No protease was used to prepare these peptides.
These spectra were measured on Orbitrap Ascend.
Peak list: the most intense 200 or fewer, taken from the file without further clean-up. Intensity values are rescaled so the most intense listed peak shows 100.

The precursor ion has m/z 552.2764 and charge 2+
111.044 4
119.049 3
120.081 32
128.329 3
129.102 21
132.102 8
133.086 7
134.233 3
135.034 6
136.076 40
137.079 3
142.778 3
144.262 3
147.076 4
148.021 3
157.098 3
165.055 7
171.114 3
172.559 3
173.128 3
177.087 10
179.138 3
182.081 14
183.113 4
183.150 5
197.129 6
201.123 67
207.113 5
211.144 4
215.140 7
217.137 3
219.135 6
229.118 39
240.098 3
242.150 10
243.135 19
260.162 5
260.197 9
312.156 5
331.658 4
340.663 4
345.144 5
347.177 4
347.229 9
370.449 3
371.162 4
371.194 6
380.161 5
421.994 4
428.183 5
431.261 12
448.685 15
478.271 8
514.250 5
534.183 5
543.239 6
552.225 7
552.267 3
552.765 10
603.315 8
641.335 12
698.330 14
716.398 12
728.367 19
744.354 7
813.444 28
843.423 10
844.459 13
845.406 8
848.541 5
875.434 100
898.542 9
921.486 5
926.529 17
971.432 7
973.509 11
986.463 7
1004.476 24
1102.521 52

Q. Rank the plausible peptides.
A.
* VEFSYMSKI - firm

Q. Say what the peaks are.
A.
immonium F: 120.081
y1: 132.102
immonium Y: 136.076
immonium Y 13C: 137.079
a2: 201.123
b2: 229.118
y2: 260.197
int(MSK): 347.177
y3: 347.229
y4: 478.271
y5: 641.335
y6: 728.367
y7: 875.434
y8-H2O: 986.463
y8: 1004.476